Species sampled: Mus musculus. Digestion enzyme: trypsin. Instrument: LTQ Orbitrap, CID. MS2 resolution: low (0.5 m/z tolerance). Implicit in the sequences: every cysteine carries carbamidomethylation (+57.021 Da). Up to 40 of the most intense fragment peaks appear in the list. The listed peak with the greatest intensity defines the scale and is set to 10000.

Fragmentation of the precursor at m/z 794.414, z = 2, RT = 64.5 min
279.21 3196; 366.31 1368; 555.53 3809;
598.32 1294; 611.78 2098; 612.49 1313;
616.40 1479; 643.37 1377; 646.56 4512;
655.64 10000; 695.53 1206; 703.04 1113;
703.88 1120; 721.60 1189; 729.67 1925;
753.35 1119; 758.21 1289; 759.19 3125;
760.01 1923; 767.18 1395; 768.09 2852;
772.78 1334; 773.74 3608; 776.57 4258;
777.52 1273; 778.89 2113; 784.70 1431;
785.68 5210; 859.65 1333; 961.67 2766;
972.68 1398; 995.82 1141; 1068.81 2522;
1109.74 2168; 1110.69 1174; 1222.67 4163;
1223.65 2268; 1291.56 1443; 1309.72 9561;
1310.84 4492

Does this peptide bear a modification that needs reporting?
None.

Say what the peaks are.
y2 = 279.21, y3 = 366.31, b11^2 = 555.53, y5-H2O = 598.32, y5 = 616.40, b13^2 = 655.64, y6 = 729.67, precursor-H2O^2 = 785.68, b9 = 859.65, b10 = 972.68, b11 = 1109.74, b11+i = 1110.69, b12 = 1222.67, b12+i = 1223.65, b13 = 1309.72, b13+i = 1310.84

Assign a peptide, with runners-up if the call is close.
FPGSVNSAVLHLSPY, probability 0.99